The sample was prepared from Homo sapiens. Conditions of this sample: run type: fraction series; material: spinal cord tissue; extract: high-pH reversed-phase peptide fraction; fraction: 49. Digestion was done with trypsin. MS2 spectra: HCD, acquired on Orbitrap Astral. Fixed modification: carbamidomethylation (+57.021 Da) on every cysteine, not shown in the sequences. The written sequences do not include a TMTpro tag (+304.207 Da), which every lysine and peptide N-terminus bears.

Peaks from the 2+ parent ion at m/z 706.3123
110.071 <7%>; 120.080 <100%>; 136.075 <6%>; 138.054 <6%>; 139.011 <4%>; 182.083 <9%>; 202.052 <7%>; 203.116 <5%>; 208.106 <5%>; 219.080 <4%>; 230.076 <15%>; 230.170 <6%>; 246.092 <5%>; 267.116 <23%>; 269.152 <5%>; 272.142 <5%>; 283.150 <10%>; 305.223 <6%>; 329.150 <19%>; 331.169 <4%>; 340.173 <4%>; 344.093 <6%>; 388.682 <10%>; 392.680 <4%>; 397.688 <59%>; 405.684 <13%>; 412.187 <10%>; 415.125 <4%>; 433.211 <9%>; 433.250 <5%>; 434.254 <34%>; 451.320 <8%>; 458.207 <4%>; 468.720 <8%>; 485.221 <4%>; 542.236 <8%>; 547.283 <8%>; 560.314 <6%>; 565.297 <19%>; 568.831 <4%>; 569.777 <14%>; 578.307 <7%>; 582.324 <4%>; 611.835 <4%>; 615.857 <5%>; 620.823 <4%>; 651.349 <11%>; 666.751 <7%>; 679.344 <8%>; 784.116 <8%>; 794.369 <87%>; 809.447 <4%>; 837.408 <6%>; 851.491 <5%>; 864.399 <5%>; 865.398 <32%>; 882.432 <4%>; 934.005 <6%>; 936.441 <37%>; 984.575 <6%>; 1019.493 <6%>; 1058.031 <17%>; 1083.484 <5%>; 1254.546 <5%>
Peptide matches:
#1 EMNDAAM(ox)FY (0.99)
PTMs: oxidation on M7
Molecular formula: C55[13C]7H91N11[15N]2O20S2
Matched intensity: 54%
Bonds covered: 8 of 8
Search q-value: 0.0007
Taxon: Homo sapiens
Neutral mass: 1410.610 Da
Specificity: one end was not made by the enzyme
Order taken from the database: none
Ions assigned:
110.071 <7%> "?"; 120.080 <100%> "immonium F"; 136.075 <6%> "immonium Y"; 138.054 <6%> "?"; 139.011 <4%> "?"; 182.083 <9%> "y1"; 202.052 <7%> "?"; 203.116 <5%> "?"; 208.106 <5%> "?"; 219.080 <4%> "internal AM(ox)"; 230.076 <15%> "internal ND"; 230.170 <6%> "?"; 246.092 <5%> "internal MN"; 267.116 <23%> "?"; 269.152 <5%> "?"; 272.142 <5%> "?"; 283.150 <10%> "?"; 305.223 <6%> "?"; 329.150 <19%> "y2"; 331.169 <4%> "?"; 340.173 <4%> "?"; 344.093 <6%> "?"; 388.682 <10%> "?"; 392.680 <4%> "?"; 397.688 <59%> "?"; 405.684 <13%> "?"; 412.187 <10%> "y3-CH4SO"; 415.125 <4%> "?"; 433.211 <9%> "?"; 433.250 <5%> "?"; 434.254 <34%> "b1"; 451.320 <8%> "?"; 458.207 <4%> "?"; 468.720 <8%> "?"; 485.221 <4%> "?"; 542.236 <8%> "?"; 547.283 <8%> "b2-H2O"; 560.314 <6%> "?"; 565.297 <19%> "b2"; 568.831 <4%> "?"; 569.777 <14%> "?"; 578.307 <7%> "?"; 582.324 <4%> "?"; 611.835 <4%> "?"; 615.857 <5%> "?"; 620.823 <4%> "?"; 651.349 <11%> "a3"; 666.751 <7%> "?"; 679.344 <8%> "b3"; 784.116 <8%> "?"; 794.369 <87%> "b4"; 809.447 <4%> "?"; 837.408 <6%> "a5"; 851.491 <5%> "?"; 864.399 <5%> "?"; 865.398 <32%> "b5"; 882.432 <4%> "?"; 934.005 <6%> "?"; 936.441 <37%> "b6"; 984.575 <6%> "?"; 1019.493 <6%> "?"; 1058.031 <17%> "?"; 1083.484 <5%> "b7"; 1254.546 <5%> "?"